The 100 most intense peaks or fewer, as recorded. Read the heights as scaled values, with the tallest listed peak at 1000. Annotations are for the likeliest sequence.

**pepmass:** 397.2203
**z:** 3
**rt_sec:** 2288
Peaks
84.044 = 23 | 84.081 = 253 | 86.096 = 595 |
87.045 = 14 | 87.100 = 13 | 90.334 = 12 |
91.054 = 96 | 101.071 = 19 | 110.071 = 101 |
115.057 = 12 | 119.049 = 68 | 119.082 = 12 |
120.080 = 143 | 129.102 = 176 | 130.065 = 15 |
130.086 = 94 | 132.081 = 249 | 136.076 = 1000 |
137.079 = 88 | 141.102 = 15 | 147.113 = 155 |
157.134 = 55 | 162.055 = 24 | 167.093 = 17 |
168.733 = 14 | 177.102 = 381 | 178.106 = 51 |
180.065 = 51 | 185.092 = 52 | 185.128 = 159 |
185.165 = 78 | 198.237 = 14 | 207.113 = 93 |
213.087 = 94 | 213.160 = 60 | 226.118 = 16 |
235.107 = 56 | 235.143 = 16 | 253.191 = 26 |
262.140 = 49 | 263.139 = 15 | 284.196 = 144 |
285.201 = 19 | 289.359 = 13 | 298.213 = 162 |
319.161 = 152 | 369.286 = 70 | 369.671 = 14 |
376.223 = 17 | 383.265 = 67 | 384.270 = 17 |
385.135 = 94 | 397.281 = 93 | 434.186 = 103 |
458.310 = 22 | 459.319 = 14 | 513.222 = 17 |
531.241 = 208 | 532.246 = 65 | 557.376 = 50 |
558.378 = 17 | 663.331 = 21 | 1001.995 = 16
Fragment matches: 136.076 = imm. Y, 86.096 = imm. L/I, 84.081 = imm. K-NH3, 531.241 = y5+, 129.102 = y1-H2O+, 298.213 = b3+, 185.128 = b2+, 147.113 = y1+, 319.161 = y3+, 284.196 = int(ALV), 434.186 = y4+, 213.087 = int(PD), 385.135 = int(PDGD), 130.086 = y1-NH3+, 137.079 = imm. Y 13C, 185.165 = int(LV-CO), 383.265 = int(ALVV), 532.246 = y5+ 13C, 213.160 = int(LV), 157.134 = a2+, 185.092 = int(PD-CO), 262.140 = y2+, 285.201 = int(ALV) 13C, 384.270 = int(ALVV) 13C, 235.143 = int(VY-CO), 263.139 = int(VY), 87.100 = imm. L/I 13C
Peptide call: IALVVYPDGDK (confidence 99%)
PTMs: none | Formula: C55H88N12O17 | Calculated monoisotopic mass: 1188.6390 Da | Error: +0.0 ppm | Bonds covered: 7 of 10 | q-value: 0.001 | Species: Helicobacter pylori | Observed mass: 1188.639 Da

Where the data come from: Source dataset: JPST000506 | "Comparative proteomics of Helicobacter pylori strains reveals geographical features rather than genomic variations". Conditions of this sample: organism: Helicobacter pylori. The protease here was trypsin.